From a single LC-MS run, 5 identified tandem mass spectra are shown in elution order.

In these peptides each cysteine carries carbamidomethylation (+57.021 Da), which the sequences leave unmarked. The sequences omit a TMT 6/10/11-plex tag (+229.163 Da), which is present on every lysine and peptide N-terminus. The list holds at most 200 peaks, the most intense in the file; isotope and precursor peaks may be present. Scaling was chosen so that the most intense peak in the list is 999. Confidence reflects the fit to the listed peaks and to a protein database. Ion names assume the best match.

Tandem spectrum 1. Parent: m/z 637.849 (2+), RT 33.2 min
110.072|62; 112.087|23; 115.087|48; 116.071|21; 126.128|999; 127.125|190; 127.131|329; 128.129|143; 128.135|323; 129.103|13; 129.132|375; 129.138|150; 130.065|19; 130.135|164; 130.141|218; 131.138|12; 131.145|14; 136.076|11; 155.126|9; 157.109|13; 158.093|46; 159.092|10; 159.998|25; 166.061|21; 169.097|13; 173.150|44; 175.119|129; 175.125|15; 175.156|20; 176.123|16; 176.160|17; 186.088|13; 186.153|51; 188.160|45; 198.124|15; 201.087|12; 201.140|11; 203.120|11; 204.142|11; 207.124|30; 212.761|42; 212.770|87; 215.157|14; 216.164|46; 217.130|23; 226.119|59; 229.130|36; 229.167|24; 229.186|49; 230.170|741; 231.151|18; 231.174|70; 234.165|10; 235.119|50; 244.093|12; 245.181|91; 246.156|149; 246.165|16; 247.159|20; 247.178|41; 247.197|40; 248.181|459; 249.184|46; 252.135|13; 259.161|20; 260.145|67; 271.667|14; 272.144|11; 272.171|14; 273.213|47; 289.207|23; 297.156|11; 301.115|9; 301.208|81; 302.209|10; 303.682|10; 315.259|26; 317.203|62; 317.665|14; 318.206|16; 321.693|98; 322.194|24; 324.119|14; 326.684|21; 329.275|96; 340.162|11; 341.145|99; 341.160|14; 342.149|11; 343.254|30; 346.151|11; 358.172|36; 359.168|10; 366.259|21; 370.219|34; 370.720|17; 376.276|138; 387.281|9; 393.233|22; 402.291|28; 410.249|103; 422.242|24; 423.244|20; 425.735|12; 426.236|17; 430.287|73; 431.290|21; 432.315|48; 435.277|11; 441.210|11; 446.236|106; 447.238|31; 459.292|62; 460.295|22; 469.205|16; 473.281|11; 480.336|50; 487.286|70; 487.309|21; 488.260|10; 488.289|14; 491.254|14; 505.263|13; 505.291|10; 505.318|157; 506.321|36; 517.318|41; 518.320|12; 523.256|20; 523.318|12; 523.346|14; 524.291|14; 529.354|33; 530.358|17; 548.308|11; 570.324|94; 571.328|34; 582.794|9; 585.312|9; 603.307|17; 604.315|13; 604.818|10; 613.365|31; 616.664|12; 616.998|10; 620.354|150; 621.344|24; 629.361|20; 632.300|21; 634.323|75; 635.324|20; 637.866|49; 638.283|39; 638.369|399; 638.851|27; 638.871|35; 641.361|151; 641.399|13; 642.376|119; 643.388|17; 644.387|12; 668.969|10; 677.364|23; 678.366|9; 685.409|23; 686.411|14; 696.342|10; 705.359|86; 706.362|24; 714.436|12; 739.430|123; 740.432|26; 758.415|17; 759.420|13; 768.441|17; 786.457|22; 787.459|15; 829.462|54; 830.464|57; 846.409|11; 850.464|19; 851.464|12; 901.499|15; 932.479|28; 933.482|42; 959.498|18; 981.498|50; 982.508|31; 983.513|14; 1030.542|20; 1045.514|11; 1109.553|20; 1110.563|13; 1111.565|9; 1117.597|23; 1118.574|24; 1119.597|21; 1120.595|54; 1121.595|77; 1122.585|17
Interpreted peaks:
- 175.119: y1+ +R
- 246.156: y2+ +A
- 446.236: y4+ +AE
- 632.300: y6+ +AD
- 317.203: b1+ +S
- 430.287: b2+ +I
- 529.354: b3+ +V
- 714.436: b5+ +NA
- 829.462: b6+ +D
- 157.109: y1-H2O+
- 158.093: y1-NH3+
- 229.130: y2-NH3+
- 358.172: y3-NH3+
- 289.207: a1+
- 402.291: a2+
- 112.087: Imm-R-NH3
- 230.170: tag ion
- 126.128: tag reporter
- 127.125: tag reporter
- 127.131: tag reporter
- 128.129: tag reporter
- 128.135: tag reporter
- 129.132: tag reporter
- 129.138: tag reporter
- 130.135: tag reporter
- 130.141: tag reporter
- 131.138: tag reporter
- 131.145: tag reporter
- 176.123: y1+ isotope
- 231.174: tag ion isotope
- 247.159: y2+ isotope
- 318.206: b1+ isotope
- 431.290: b2+ isotope
- 447.238: y4+ isotope
- 530.358: b3+ isotope
- 830.464: b6+ isotope
Candidate peptides:
#1 SIVNADAEAR (prob. 90%)
Another precursor seems to contribute: AWM[+15.9949]APQDQPHEK (3+), giving y1+ 376.276, b2+ 487.286, y2+ 505.318, b3+ 634.323, y3+ 642.376, b4+ 705.359, y4+ 739.430

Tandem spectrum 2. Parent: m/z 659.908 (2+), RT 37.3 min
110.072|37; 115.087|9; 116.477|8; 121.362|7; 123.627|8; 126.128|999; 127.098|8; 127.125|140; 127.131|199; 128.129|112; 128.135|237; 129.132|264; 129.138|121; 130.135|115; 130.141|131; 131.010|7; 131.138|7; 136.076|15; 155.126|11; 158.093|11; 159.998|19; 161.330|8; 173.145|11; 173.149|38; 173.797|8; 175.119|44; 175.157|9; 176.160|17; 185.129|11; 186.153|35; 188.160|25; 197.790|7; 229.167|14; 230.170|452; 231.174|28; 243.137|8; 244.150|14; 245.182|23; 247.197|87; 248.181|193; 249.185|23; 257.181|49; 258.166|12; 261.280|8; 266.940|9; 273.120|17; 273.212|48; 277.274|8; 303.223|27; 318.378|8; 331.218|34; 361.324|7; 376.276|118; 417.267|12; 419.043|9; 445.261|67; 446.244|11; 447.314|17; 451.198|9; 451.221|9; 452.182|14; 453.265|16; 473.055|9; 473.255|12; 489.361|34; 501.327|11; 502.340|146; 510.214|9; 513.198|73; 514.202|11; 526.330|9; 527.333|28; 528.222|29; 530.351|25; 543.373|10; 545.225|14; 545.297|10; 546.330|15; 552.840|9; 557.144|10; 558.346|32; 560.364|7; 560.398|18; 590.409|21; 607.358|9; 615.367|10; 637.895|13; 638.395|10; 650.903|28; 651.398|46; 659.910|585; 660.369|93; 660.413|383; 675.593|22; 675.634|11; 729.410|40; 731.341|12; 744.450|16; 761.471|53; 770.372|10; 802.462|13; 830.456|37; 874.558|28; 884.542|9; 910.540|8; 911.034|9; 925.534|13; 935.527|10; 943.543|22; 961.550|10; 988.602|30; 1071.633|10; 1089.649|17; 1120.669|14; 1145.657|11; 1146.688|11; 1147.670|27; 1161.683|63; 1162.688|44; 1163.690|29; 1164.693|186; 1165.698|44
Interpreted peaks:
- 376.276: y1+ +K
- 489.361: y2+ +L
- 590.409: y3+ +T
- 761.471: y5+ +GN
- 874.558: y6+ +L
- 988.602: y7+ +N
- 331.218: b1+ +T
- 445.261: b2+ +N
- 558.346: b3+ +L
- 615.367: b4+ +G
- 729.410: b5+ +N
- 830.456: b6+ +T
- 943.543: b7+ +L
- 744.450: y5-NH3+
- 925.534: b7-H2O+
- 303.223: a1+
- 417.267: a2+
- 530.351: a3+
- 802.462: a6+
- 650.903: p-H2O++
- 651.398: p-NH3++
- 659.910: p++
- 273.120: internal-GNT
- 230.170: tag ion
- 126.128: tag reporter
- 127.125: tag reporter
- 127.131: tag reporter
- 128.129: tag reporter
- 128.135: tag reporter
- 129.132: tag reporter
- 129.138: tag reporter
- 130.135: tag reporter
- 130.141: tag reporter
- 131.138: tag reporter
- 231.174: tag ion isotope
- 660.413: p++ isotope
Candidate peptides:
#1 TNLGNTLK (prob. 99%)

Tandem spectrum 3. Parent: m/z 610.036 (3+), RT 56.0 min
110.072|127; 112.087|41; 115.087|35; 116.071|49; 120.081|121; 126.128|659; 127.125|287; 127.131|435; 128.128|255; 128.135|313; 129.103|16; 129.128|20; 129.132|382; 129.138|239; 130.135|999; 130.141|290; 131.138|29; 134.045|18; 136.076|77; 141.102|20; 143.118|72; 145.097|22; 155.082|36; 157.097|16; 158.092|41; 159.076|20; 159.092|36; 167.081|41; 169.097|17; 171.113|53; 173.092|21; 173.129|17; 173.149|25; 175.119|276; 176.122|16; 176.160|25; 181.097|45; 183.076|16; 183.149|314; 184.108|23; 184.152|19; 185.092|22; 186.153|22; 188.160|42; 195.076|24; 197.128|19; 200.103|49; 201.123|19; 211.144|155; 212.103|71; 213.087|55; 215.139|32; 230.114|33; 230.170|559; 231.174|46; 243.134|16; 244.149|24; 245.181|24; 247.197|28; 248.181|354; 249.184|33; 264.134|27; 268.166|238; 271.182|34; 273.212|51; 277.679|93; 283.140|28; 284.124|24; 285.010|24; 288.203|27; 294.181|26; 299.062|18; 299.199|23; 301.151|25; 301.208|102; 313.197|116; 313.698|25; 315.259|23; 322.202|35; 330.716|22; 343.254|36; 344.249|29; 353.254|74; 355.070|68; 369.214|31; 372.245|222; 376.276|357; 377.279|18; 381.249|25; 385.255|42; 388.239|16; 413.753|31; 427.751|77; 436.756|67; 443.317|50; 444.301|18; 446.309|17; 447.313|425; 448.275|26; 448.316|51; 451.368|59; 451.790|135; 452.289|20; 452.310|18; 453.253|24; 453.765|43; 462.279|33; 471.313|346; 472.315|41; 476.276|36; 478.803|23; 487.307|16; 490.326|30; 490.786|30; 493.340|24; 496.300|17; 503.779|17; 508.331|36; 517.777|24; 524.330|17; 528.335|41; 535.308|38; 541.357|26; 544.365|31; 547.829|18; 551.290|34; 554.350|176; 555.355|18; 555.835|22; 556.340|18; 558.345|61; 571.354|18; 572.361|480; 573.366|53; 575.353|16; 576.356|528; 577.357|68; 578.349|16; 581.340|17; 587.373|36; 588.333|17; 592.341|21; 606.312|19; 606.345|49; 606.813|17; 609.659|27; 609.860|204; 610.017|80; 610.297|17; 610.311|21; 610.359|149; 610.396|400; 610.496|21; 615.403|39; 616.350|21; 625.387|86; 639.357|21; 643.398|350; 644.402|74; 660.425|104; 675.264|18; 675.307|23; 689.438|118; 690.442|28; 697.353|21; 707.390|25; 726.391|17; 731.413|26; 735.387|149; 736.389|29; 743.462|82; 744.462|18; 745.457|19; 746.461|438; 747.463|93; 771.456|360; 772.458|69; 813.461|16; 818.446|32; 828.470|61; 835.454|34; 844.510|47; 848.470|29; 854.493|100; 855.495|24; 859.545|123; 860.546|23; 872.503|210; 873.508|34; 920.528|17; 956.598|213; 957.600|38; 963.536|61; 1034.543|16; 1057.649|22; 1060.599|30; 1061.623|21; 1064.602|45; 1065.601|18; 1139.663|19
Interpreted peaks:
- 376.276: y1+ +K
- 447.313: y2+ +A
- 576.356: y3+ +E
- 689.438: y4+ +I
- 746.461: y5+ +G
- 859.545: y6+ +L
- 956.598: y7+ +P
- 478.803: y7++
- 1057.649: y8+ +T
- 301.208: b1+ +A
- 372.245: b2+ +A
- 471.313: b3+ +V
- 572.361: b4+ +T
- 643.398: b5+ +A
- 771.456: b6+ +Q
- 872.503: b7+ +T
- 1139.663: b10+ +PLG
- 558.345: y3-H2O+
- 554.350: b4-H2O+
- 625.387: b5-H2O+
- 854.493: b7-H2O+
- 273.212: a1+
- 344.249: a2+
- 443.317: a3+
- 544.365: a4+
- 615.403: a5+
- 743.462: a6+
- 844.510: a7+
- 143.118: internal-AV-CO
- 145.097: internal-TA-CO
- 155.082: internal-TA-H2O
- 171.113: internal-AV
- 173.092: internal-TA
- 173.129: internal-VT-CO
- 183.149: internal-PL-CO
- 200.103: internal-AQ
- 201.123: internal-VT
- 211.144: internal-PL
- 212.103: internal-QT-H2O
- 215.139: internal-IE-CO
- 230.114: internal-QT
- 243.134: internal-IE
- 268.166: internal-PLG
- 283.140: internal-TAQ-H2O
- 301.151: internal-TAQ
- 369.214: internal-TPLG
- 381.249: internal-PLGI
- 230.170: tag ion
- 126.128: tag reporter
- 127.125: tag reporter
- 127.131: tag reporter
- 128.128: tag reporter
- 128.135: tag reporter
- 129.128: tag reporter
- 129.132: tag reporter
- 129.138: tag reporter
- 130.135: tag reporter
- 130.141: tag reporter
- 131.138: tag reporter
- 184.152: internal-PL-CO isotope
- 231.174: tag ion isotope
- 377.279: y1+ isotope
- 448.316: y2+ isotope
- 472.315: b3+ isotope
- 555.355: b4-H2O+ isotope
- 573.366: b4+ isotope
- 577.357: y3+ isotope
- 644.402: b5+ isotope
- 690.442: y4+ isotope
- 744.462: a6+ isotope
- 747.463: y5+ isotope
- 772.458: b6+ isotope
- 855.495: b7-H2O+ isotope
- 860.546: y6+ isotope
- 873.508: b7+ isotope
- 957.600: y7+ isotope
Candidate peptides:
#1 AAVTAQTPLGIEAK (prob. 99%)

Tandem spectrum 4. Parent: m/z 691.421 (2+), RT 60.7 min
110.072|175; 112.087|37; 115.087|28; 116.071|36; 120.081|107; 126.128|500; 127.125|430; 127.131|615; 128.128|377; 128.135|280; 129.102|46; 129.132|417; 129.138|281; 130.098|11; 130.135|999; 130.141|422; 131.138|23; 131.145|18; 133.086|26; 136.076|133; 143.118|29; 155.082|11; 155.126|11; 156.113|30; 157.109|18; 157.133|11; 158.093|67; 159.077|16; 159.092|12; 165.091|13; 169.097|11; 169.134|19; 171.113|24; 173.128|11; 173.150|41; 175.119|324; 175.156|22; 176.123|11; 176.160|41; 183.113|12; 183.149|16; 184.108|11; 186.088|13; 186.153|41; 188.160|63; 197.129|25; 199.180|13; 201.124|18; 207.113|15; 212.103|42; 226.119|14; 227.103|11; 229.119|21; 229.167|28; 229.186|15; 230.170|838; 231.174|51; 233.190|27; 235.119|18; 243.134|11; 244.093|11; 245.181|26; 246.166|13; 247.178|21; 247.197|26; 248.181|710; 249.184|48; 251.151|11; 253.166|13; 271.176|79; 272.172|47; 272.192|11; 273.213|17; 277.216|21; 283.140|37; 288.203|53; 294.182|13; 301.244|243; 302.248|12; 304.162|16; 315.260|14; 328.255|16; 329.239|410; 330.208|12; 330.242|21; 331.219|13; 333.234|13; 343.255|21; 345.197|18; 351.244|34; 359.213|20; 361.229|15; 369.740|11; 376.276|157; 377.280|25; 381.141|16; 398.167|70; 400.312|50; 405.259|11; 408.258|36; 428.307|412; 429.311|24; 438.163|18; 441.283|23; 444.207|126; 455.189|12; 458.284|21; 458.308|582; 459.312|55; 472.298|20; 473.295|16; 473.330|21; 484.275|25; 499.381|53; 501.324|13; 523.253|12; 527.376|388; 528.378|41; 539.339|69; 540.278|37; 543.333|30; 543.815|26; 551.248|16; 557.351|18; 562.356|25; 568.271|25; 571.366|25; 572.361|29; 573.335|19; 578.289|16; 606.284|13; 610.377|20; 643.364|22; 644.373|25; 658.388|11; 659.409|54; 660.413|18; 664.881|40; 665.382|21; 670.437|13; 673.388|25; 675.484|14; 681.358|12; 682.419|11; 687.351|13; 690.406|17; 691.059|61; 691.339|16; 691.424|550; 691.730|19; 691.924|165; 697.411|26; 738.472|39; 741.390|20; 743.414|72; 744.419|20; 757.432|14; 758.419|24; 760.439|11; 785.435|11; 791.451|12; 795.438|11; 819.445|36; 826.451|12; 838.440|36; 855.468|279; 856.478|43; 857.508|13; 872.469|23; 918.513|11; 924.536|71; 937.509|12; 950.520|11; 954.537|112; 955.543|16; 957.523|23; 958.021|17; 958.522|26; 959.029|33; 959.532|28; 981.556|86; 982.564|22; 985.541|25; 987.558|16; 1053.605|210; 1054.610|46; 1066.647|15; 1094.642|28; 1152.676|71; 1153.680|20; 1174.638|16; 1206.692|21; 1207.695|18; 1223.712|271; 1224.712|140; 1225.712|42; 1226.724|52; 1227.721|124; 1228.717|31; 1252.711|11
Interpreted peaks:
- 175.119: y1+ +R
- 288.203: y2+ +I
- 458.308: y4+ +GL
- 573.335: y5+ +D
- 644.373: y6+ +A
- 758.419: y7+ +N
- 855.468: y8+ +P
- 954.537: y9+ +V
- 1053.605: y10+ +V
- 329.239: b1+ +V
- 428.307: b2+ +V
- 527.376: b3+ +V
- 738.472: b5+ +PN
- 924.536: b7+ +AD
- 981.556: b8+ +G
- 1094.642: b9+ +L
- 157.109: y1-H2O+
- 158.093: y1-NH3+
- 271.176: y2-NH3+
- 441.283: y4-NH3+
- 741.390: y7-NH3+
- 838.440: y8-NH3+
- 937.509: y9-NH3+
- 301.244: a1+
- 400.312: a2+
- 499.381: a3+
- 1066.647: a9+
- 682.419: p-H2O++
- 691.424: p++
- 143.118: internal-GL-CO
- 169.134: internal-VP-CO
- 171.113: internal-GL
- 184.108: internal-PN-CO
- 186.088: internal-NA
- 197.129: internal-VP
- 212.103: internal-PN
- 244.093: internal-ADG
- 283.140: internal-PNA
- 398.167: internal-PNAD
- 455.189: internal-PNADG
- 568.271: internal-PNADGL
- 112.087: Imm-R-NH3
- 230.170: tag ion
- 126.128: tag reporter
- 127.125: tag reporter
- 127.131: tag reporter
- 128.128: tag reporter
- 128.135: tag reporter
- 129.132: tag reporter
- 129.138: tag reporter
- 130.135: tag reporter
- 130.141: tag reporter
- 131.138: tag reporter
- 131.145: tag reporter
- 176.123: y1+ isotope
- 231.174: tag ion isotope
- 302.248: a1+ isotope
- 330.242: b1+ isotope
- 429.311: b2+ isotope
- 459.312: y4+ isotope
- 528.378: b3+ isotope
- 691.924: p++ isotope
- 856.478: y8+ isotope
- 955.543: y9+ isotope
- 982.564: b8+ isotope
- 1054.610: y10+ isotope
Candidate peptides:
#1 VVVPNADGLIR (prob. 99%)

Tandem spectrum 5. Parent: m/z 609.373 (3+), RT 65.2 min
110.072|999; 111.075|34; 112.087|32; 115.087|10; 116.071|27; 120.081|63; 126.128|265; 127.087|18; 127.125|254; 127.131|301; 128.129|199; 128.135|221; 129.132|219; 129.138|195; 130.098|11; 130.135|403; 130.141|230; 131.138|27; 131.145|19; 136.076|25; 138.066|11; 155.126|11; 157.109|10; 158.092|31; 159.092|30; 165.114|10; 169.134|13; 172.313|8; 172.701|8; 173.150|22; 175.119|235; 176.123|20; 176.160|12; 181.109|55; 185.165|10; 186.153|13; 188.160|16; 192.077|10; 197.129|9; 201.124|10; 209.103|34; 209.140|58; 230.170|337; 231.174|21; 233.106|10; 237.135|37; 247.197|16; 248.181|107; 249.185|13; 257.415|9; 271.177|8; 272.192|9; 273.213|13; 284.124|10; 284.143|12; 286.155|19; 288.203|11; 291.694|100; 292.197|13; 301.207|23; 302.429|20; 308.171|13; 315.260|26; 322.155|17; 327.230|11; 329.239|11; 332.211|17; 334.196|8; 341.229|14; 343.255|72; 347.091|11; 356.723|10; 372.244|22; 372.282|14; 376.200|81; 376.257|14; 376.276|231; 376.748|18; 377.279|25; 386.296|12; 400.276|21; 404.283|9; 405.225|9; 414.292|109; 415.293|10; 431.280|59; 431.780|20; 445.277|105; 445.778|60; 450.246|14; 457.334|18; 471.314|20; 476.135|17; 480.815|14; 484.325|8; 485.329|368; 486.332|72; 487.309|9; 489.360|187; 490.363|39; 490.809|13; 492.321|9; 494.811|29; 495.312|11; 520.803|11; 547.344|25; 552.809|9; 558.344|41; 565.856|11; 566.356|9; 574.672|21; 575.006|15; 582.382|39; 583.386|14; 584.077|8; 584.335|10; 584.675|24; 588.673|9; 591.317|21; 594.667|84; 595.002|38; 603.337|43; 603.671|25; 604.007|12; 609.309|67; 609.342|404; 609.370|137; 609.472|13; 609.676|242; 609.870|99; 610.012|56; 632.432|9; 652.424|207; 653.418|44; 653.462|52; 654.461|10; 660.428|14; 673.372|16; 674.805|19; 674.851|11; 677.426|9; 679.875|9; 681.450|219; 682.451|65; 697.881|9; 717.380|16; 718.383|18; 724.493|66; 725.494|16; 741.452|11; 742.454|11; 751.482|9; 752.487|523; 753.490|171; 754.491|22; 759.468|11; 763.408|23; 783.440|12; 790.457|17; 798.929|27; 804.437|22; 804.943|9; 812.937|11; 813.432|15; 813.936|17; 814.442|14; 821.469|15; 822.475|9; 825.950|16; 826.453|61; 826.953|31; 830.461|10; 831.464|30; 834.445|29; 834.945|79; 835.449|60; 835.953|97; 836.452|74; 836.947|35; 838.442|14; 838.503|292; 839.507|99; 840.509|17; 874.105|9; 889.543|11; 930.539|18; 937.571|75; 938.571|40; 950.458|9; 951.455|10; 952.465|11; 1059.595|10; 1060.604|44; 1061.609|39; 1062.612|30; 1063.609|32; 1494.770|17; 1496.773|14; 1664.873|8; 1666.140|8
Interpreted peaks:
- 376.276: y1+ +K
- 489.360: y2+ +L
- 652.424: y3+ +Y
- 838.503: y4+ +W
- 937.571: y5+ +V
- 343.255: b1+ +L
- 414.292: b2+ +A
- 485.329: b3+ +A
- 582.382: b4+ +P
- 681.450: b5+ +V
- 752.487: b6+ +A
- 889.543: b7+ +H
- 445.277: b7++
- 494.811: b8++ +V
- 821.469: y4-NH3+
- 315.260: a1+
- 386.296: a2+
- 457.334: a3+
- 724.493: a6+
- 609.370: p+++
- 169.134: internal-PV-CO
- 181.109: internal-AH-CO
- 197.129: internal-PV
- 209.103: internal-AH
- 209.140: internal-HV-CO
- 237.135: internal-HV
- 286.155: internal-VW
- 308.171: internal-VAH
- 405.225: internal-PVAH
- 110.072: Imm-H
- 136.076: Imm-Y
- 159.092: Imm-W
- 230.170: tag ion
- 126.128: tag reporter
- 127.125: tag reporter
- 127.131: tag reporter
- 128.129: tag reporter
- 128.135: tag reporter
- 129.132: tag reporter
- 129.138: tag reporter
- 130.135: tag reporter
- 130.141: tag reporter
- 131.138: tag reporter
- 131.145: tag reporter
- 111.075: Imm-H isotope
- 231.174: tag ion isotope
- 377.279: y1+ isotope
- 415.293: b2+ isotope
- 445.778: b7++ isotope
- 486.332: b3+ isotope
- 490.363: y2+ isotope
- 495.312: b8++ isotope
- 583.386: b4+ isotope
- 682.451: b5+ isotope
- 725.494: a6+ isotope
- 753.490: b6+ isotope
- 754.491: b6+ 2nd isotope
- 822.475: y4-NH3+ isotope
- 839.507: y4+ isotope
- 840.509: y4+ 2nd isotope
- 938.571: y5+ isotope
Candidate peptides:
#1 LAAPVAHVWYLK (prob. 99%)

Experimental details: Sampled organism(s): Synechococcus elongatus PCC 7942 = FACHB-805. Recorded for this sample: strain: PCC 7942; method: TMT labelling, nanoLC-MS/MS Q Exactive HF-X, HCD DDA; mixed conditions: uninduced, 2 h induced, 4 h induced degron system (3 replicates each). Digest: trypsin.